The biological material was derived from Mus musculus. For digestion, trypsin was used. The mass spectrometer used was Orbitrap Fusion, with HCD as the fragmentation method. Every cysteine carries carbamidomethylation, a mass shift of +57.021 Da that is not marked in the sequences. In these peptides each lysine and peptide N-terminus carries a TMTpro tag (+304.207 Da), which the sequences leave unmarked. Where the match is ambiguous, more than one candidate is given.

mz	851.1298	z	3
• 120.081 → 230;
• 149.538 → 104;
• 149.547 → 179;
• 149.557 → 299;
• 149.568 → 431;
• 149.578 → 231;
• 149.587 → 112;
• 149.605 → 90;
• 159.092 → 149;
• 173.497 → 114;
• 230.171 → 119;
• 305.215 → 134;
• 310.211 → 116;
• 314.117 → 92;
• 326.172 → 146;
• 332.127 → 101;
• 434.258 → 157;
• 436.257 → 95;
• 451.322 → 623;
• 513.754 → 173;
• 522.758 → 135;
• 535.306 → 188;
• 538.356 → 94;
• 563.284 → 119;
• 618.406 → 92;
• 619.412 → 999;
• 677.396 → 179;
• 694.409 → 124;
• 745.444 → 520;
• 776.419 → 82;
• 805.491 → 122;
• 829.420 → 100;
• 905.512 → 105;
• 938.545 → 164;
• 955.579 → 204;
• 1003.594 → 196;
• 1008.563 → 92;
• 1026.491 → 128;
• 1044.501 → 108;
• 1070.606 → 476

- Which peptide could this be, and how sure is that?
  ETPLPIDPSM[+15.9949]FPTWPAK
Reliability: 0.99

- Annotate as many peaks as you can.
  [(120.081, "imm. F"), (159.092, "imm. W"), (305.215, "tag ion"), (310.211, "y3^2+"), (314.117, "int(PSM[+15.9949]-H2O)"), (326.172, "int(PID)"), (332.127, "int(PSM[+15.9949])"), (434.258, "b1"), (451.322, "y1"), (535.306, "b2"), (619.412, "y3"), (745.444, "b4"), (805.491, "y4"), (955.579, "b6"), (1003.594, "y6"), (1070.606, "b7")]

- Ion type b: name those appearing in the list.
  b1, b2, b4, b6 and b7.